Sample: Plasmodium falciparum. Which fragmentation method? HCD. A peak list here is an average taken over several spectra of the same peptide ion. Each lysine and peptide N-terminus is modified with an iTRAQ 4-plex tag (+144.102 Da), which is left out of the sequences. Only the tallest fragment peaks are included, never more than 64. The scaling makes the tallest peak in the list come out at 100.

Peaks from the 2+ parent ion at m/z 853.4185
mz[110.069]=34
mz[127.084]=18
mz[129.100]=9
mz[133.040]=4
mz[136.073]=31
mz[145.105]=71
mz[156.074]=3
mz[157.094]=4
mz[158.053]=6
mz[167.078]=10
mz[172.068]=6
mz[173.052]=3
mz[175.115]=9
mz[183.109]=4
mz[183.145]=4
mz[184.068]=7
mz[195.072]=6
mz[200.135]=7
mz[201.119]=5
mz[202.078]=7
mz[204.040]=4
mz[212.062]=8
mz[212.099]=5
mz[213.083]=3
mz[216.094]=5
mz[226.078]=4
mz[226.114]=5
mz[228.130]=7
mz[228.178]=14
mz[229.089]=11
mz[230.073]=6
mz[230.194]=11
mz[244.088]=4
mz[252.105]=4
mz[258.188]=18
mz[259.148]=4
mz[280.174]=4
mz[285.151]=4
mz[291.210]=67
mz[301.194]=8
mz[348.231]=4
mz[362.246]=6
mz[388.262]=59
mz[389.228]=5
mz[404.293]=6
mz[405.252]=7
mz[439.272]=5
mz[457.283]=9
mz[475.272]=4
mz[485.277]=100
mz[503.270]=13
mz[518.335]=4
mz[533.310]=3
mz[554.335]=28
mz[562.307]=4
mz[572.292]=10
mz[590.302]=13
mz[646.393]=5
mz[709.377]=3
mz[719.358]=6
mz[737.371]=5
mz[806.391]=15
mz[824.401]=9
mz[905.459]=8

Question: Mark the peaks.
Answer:
- y1, 291.21
- y2, 388.26
- b1, 258.19
- b2, 389.23
- b3, 503.27
- b4, 590.30
- b5, 737.37
- b6, 824.40
- y3-H3PO4, 457.28
- y4-H3PO4, 554.34
- b4-H2O, 572.29
- b5-H2O, 719.36
- b6-H2O, 806.39
- b7-H2O, 905.46
- a1, 230.19
- a3, 475.27
- a4, 562.31
- a5, 709.38
- internal-NS-H2O, 184.07
- internal-NS, 202.08
- cleaved tag, 145.11

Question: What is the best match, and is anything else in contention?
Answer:
1. IMNSFSVMPS(ph)PK | 95%

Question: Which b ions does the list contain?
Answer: b1, b2, b3, b4, b5 and b6.

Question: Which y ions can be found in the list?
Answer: y1 and y2.